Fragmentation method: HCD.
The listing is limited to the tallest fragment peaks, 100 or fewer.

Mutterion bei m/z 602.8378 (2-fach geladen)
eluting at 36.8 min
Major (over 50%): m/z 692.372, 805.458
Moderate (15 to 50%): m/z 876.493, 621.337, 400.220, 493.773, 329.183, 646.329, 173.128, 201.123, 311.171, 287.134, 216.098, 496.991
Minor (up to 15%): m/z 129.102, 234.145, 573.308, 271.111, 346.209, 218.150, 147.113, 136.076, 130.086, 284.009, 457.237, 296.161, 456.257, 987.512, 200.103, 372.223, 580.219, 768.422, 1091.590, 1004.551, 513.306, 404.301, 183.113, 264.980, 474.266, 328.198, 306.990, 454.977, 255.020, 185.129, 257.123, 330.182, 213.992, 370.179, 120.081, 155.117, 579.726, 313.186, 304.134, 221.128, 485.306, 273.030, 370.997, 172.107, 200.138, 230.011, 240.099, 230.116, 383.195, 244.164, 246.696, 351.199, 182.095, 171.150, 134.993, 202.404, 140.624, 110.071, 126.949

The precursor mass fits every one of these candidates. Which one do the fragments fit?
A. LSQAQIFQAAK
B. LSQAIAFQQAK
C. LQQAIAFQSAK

Chosen: B (LSQAIAFQQAK). Matching the b and y ions to the spectrum gives 10 for A, 15 for B and 4 for C.

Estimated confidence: 99%
Fragment matches: 120.081 -> Imm-F | 129.102 -> y1-H2O | 130.086 -> y1-NH3 | 147.113 -> y1 | 172.107 -> int. QA-CO | 173.128 -> a2 | 183.113 -> b2-H2O | 185.129 -> int. AI | 200.103 -> int. QA | 200.138 -> y2-H2O | 201.123 -> b2 | 216.098 -> int. SQ | 218.150 -> y2 | 257.123 -> int. QQ | 287.134 -> int. SQA | 311.171 -> y5++ | 313.186 -> int. QAI | 328.198 -> y3-H2O | 329.183 -> b3 | 346.209 -> y3 | 372.223 -> a4 | 383.195 -> b4-NH3 | 400.220 -> b4 | 456.257 -> y4-H2O | 457.237 -> y4-NH3 | 474.266 -> y4 | 485.306 -> a5 | 513.306 -> b5 | 621.337 -> y5 | 692.372 -> y6 | 805.458 -> y7 | 876.493 -> y8 | 1004.551 -> y9 | 1091.590 -> y10